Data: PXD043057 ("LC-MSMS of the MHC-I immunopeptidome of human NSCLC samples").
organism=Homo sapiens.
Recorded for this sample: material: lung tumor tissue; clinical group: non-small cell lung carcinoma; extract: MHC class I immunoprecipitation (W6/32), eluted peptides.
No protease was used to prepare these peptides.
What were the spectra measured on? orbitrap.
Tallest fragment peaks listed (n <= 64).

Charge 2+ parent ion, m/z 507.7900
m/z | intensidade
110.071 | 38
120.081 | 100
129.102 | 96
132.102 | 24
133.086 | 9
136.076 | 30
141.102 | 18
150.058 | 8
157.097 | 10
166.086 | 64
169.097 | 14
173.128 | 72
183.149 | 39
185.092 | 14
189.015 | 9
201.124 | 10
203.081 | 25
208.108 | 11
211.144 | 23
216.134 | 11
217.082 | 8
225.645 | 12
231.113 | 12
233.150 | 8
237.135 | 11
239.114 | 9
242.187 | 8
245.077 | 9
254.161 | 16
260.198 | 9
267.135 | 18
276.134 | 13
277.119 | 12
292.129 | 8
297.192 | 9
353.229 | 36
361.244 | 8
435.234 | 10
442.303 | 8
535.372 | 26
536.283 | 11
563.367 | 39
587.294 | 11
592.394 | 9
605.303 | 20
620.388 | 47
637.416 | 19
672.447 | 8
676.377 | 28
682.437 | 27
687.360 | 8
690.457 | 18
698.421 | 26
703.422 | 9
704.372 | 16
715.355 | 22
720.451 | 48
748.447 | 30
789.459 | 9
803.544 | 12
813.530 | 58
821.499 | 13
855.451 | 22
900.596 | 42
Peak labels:
- 166.086: y1+
- 267.135: y2+
- 254.161: b2+
- 353.229: b3+
- 225.645: b4++
- 563.367: b5+
- 620.388: b6+
- 748.447: b7+
- 237.135: b2-NH3+
- 535.372: a5+
- 592.394: a6+
- 720.451: a7+
- 120.081: Imm-F
Plausible peptides:
1) RPVPLGQTF: 99%
Elemental formula: C47H75N13O12
Mass error: -0.4 ppm
Cleavages seen: 7 of 8